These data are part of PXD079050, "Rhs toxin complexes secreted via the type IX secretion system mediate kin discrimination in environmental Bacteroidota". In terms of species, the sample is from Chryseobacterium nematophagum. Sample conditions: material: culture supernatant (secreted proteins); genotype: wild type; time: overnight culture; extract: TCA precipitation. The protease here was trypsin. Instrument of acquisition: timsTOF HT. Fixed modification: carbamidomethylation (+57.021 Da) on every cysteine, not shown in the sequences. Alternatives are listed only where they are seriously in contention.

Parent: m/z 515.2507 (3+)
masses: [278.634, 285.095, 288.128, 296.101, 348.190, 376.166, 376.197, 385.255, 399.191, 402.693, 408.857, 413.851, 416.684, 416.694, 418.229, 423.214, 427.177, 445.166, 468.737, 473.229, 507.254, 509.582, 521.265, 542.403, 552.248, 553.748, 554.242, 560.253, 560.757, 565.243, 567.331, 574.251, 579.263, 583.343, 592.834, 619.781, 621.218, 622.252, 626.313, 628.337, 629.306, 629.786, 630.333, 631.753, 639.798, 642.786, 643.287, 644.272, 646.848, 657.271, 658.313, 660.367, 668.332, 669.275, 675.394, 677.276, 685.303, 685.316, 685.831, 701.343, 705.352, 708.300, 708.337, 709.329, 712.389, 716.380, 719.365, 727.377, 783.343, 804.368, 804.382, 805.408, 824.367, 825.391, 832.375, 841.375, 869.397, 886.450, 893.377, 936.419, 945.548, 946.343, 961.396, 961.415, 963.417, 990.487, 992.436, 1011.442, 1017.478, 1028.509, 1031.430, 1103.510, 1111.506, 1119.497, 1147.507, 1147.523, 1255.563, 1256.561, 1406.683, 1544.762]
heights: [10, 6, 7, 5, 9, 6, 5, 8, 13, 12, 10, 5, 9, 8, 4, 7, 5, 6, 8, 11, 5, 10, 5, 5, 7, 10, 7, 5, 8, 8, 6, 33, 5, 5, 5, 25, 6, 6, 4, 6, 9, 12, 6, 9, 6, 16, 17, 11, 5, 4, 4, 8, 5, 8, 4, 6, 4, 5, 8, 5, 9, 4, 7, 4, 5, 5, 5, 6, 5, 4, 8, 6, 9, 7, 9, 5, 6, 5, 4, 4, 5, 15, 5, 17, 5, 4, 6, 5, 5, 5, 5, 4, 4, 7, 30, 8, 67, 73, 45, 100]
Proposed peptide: HFRDEFEWHIK, probability 0.99
Molecular formula: C73H98N20O18
Backbone bonds with an ion: 8 of 10
Protein match: NADH-quinone oxidoreductase subunit F (nuoF, A0A3M7TES4)
Position in protein: 416-426
Species: Chryseobacterium nematophagum
Neutral mass: 1542.730 Da
Residues whose order the peaks leave open: F2-R3, I10-K11
Identified fragments:
ion	m/z
y10	1406.683
b8²⁺	574.251
b8	1147.507
b7	961.415
b9²⁺ isotope	643.287
b9²⁺	642.786
precursor-NH3³⁺	509.582
b4²⁺	278.634
b6	832.375
a6	804.382
b6²⁺	416.694
b8-H2O²⁺	565.243
a8	1119.497
y5	712.389
y4	583.343
b5	685.303
y8	1103.510